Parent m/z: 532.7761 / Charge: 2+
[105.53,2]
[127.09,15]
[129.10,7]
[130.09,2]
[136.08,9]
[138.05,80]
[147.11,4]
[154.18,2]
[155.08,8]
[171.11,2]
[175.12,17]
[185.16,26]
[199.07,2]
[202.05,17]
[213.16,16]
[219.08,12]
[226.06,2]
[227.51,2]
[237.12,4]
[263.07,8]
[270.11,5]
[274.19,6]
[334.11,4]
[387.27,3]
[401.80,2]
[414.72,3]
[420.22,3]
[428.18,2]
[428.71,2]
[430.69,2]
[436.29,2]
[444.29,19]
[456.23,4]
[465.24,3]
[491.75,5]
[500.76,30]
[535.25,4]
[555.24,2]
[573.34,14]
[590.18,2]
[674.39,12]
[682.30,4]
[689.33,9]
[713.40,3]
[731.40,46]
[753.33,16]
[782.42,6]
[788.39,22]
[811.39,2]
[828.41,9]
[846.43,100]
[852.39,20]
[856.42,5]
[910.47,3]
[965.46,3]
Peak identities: y1 +K at 147.11, y3 +W(ox)A at 420.22, y4 +D at 535.25, y5 +M(ox) at 682.30, y6 +A at 753.33, y7 +V at 852.39, y8 +L at 965.46, b2 +VL at 213.16, y1-H2O at 129.10, y1-NH3 at 130.09, y6-CH4SO at 689.33, y7-CH4SO at 788.39, a2 at 185.16
Proposed peptide: VLVAM(ox)DW(ox)AK (75%)
Observed mass: 1063.538 Da

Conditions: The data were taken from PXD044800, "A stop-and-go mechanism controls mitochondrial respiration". Species of origin: Saccharomyces cerevisiae. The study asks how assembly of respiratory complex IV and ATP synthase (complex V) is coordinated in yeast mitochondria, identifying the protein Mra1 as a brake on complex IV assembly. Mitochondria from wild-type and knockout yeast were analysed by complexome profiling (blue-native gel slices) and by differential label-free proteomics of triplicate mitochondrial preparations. Experimental condition: material: mitochondria. The proteins underwent trypsin digestion. Source instrument: Orbitrap Exploris 480.